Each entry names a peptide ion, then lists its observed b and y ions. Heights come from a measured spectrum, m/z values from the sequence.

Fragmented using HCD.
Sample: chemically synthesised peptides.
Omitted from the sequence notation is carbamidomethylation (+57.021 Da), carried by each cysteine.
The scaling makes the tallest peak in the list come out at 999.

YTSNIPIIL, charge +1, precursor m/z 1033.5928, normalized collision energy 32
245.1860; 500 y2 / 265.1183; 360 b2 /
352.1503; 20 b3 / 358.2700; 30 y3 /
455.3228; 999 y4 / 466.1932; 490 b4 /
568.4069; 50 y5 / 579.2773; 649 b5 /
676.3301; 100 b6 / 789.4141; 120 b7 /
902.4982; 70 b8

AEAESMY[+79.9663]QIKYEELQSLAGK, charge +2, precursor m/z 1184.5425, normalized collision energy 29
201.0870; 140 b2 / 204.1343; 500 y2 /
272.1241; 150 b3 / 275.1714; 789 y3 /
388.2554; 370 y4 / 475.2875; 619 y5 /
603.3461; 440 y6 / 619.2392; 90 b6 /
716.4301; 340 y7 / 845.4727; 360 y8 /
862.2689; 260 b7 / 875.4266; 180 y14++ /
974.5153; 480 y9 / 984.4628; 749 y16++ /
990.3275; 450 b8 / 1048.9841; 120 y17++ /
1084.5027; 599 y18++ / 1103.4115; 619 b9 /
1137.5786; 999 y10 / 1265.6736; 979 y11 /
1378.7577; 330 y12 / 1523.6124; 160 b12 /
1765.7390; 160 b14

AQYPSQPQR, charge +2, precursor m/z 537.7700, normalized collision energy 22
175.1190; 20 y1 / 200.1030; 889 b2 /
356.6905; 80 y6++ / 363.1663; 509 b3 /
400.2303; 130 y3 / 438.2221; 599 y7++ /
502.2514; 30 y8++ / 528.2889; 10 y4 /
615.3209; 40 y5 / 675.3097; 50 b6 /
712.3737; 999 y6 / 875.4370; 470 y7